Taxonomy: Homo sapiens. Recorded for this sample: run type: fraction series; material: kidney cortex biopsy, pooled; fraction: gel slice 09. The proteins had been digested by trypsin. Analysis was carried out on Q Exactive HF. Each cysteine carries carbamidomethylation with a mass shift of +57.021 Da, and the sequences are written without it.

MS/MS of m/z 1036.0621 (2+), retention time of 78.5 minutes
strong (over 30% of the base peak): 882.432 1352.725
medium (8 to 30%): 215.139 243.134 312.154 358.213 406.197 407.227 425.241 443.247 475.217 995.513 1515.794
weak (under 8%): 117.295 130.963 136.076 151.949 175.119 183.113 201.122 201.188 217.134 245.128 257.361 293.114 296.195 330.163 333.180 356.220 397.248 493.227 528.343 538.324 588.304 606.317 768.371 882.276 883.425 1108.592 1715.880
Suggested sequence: ELISLYPFLLPTSSSFTR
Est. probability: 99%
Modifications: none
Formula: C98H151N21O28
Calculated monoisotopic mass: 2070.1037 Da
Precursor error: +2.8 ppm
Intensity explained: 75%
From protein: Transforming growth factor-beta receptor-associated protein 1 (TGFBRAP1, Q8WUH2)
Organism: Homo sapiens
Neutral mass: 2070.110 Da
Stretches of unproven order: E1-L2, P7-F8, P11-T17
Interpreted peaks: {"136.076": "immonium Y", "175.119": "y_1", "183.113": "int(IS-18)", "201.122": "int(IS)", "215.139": "a_2", "217.134": "int(PF-28)", "243.134": "b_2", "245.128": "int(PF)", "356.220": "b_3", "358.213": "int(PFL)", "425.241": "b_4-18", "443.247": "b_4", "538.324": "b_5-18", "882.432": "y_8", "995.513": "y_9", "1108.592": "y_10", "1352.725": "y_12", "1515.794": "y_13", "1715.880": "y_15"}